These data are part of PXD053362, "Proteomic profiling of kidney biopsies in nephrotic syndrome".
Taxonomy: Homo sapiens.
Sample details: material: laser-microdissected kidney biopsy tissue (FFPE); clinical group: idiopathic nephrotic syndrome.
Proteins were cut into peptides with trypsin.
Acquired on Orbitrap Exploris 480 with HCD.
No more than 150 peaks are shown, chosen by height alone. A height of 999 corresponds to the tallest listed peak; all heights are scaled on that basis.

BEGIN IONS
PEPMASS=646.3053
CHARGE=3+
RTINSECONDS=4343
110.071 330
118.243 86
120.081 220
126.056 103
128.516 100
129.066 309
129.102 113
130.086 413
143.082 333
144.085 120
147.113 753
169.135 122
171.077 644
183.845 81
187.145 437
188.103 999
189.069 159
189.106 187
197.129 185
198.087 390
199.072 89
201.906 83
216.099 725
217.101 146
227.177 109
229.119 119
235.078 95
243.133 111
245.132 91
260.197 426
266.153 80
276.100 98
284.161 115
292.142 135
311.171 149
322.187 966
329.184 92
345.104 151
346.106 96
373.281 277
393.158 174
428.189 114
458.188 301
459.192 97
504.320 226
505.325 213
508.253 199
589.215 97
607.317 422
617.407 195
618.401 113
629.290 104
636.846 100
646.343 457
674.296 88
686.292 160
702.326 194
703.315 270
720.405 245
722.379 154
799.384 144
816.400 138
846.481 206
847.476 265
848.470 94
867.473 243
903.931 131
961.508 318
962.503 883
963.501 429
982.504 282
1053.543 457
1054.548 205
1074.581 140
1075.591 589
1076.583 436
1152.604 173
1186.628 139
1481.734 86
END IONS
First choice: MGSM[+15.9949]APGHVADFLVADFR
Reliability: leaning
Other contenders: MGSMAP[+15.9949]GHVADFLVADFR (doubtful)
Too few site-determining ions to place the modification firmly.
Assignments for the first candidate: [(110.071, "H immonium"), (120.081, "F immonium"), (189.069, "b2"), (276.100, "b3"), (292.142, "int. PGH"), (322.187, "y2"), (393.158, "b8++"), (508.253, "y4"), (607.317, "y5"), (720.405, "y6"), (722.379, "y13++"), (867.473, "y7"), (982.504, "y8"), (1053.543, "y9"), (1054.548, "y9 M+1"), (1152.604, "y10")]